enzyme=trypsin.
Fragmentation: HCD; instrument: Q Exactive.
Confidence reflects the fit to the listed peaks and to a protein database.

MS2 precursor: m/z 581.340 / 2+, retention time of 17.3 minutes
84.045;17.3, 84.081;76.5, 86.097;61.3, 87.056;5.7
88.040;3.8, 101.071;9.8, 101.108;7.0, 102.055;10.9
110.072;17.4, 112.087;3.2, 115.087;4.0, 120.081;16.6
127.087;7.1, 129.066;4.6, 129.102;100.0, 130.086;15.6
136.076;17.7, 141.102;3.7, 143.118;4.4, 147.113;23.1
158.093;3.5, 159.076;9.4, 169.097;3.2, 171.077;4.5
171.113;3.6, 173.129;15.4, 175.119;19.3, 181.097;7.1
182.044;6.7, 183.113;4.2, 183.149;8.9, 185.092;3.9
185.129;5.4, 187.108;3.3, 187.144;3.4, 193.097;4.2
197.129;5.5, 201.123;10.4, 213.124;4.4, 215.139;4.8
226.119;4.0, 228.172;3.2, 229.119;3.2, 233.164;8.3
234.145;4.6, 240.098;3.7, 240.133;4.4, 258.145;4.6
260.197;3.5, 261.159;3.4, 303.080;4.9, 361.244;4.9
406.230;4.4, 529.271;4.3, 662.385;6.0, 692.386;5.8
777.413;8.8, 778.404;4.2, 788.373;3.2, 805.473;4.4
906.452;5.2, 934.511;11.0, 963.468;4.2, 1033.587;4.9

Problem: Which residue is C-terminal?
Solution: Lysine, K.

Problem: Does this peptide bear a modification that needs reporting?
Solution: No, none.

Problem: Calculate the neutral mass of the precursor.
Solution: M = (m/z − 1.00728) × 2 = 1160.665 Da.

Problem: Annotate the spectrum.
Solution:
y1 +K: 147.113
y2 +I: 260.197
y3 +T: 361.244
y6 +TTE: 692.386
y7 +I: 805.473
y8 +E: 934.511
y9 +V: 1033.587
b2 +KV: 228.172
y1-H2O: 129.102
y1-NH3: 130.086
a1: 101.108
Imm-E-H2O: 84.045
Imm-K-NH3: 84.081
Imm-L/I: 86.097
Imm-E: 102.055

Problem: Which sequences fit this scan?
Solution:
1. KVEITTETIK (0.99)

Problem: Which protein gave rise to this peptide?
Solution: GPI-anchor transamidase (PIGK, Q92643), residues 309 to 318.

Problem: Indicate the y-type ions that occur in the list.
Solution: y1, y2, y3, y6, y7, y8 and y9.